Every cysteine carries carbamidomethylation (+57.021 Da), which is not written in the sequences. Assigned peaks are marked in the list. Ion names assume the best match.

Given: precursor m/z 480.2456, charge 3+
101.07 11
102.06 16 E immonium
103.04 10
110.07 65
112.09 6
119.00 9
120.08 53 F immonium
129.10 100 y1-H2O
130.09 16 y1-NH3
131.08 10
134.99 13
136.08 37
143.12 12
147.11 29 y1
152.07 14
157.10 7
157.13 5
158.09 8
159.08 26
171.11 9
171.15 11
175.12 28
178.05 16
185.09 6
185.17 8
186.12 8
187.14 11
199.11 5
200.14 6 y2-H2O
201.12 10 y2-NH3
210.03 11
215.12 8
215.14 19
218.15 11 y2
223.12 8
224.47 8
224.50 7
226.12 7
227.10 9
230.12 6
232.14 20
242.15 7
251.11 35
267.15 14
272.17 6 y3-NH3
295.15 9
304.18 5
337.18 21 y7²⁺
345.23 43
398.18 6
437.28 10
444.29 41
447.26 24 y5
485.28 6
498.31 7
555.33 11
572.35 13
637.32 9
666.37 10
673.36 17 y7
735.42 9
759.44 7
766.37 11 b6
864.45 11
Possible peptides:
1. VKFFEDPESAAAK | probable
Precursor mass error: +0.7 ppm
Bond coverage: 4 of 12
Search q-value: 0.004
Measured neutral mass: 1437.715 Da
Residues the ladder does not order: V1-D6, P7-E8, S9-A11

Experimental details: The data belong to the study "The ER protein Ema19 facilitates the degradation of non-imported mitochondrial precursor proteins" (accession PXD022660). Organisms in this study: Chlamydomonas reinhardtii and Saccharomyces cerevisiae. Sample conditions: material: cell lysate; medium: full medium with 2% glucose; extract: GFP-Trap co-immunoprecipitation, on-bead tryptic digest. The protein sample was treated with trypsin for digestion. MS instrument: Q Exactive HF. Peaks come from MaxQuant's processed lists, in which most multiply charged fragments are given as 1+.